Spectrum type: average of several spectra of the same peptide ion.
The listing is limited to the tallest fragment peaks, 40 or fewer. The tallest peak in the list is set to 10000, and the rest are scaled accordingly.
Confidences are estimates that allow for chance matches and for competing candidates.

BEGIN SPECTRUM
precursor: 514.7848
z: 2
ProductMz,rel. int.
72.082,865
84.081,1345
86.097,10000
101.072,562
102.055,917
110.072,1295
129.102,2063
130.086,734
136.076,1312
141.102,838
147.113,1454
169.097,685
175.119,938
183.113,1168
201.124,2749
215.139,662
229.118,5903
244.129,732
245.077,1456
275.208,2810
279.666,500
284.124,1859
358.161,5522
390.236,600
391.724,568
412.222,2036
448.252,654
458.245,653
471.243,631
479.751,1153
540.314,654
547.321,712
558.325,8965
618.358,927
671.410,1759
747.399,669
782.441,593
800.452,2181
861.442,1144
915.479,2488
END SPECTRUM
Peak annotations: y1 147.113, y2 275.208, y3 390.236, y5 558.325, y5 2+ 279.666, y6 671.410, y7 800.452, y8 915.479, y8 2+ 458.245, b2 229.118, b3 358.161, b4 471.243, y1-H2O 129.102, y1-NH3 130.086, y5-H2O 540.314, y7-H2O 782.441, y7-H2O 2+ 391.724, a2 201.124, internal-PA-CO 141.102, internal-PA 169.097, internal-DK 244.129, internal-DQ(+0.98) 245.077, internal-PAD 284.124, internal-PADK 412.222, Imm-K-NH3 84.081, Imm-L/I 86.097
Best hit: LDQ(+0.98)LPADKK (prob. 99%)
Modified residues: deamidation on Q3
Calculated monoisotopic mass: 1027.5550 Da
Explained intensity: 82%
Bonds covered: 7 of 8
Protein match: Superoxide dismutase [Mn] (sodA, P00448)
Residues: 61-69
Protein's organism: Escherichia coli

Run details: The analysed material came from Escherichia coli. The technique used to fragment the peptides was HCD.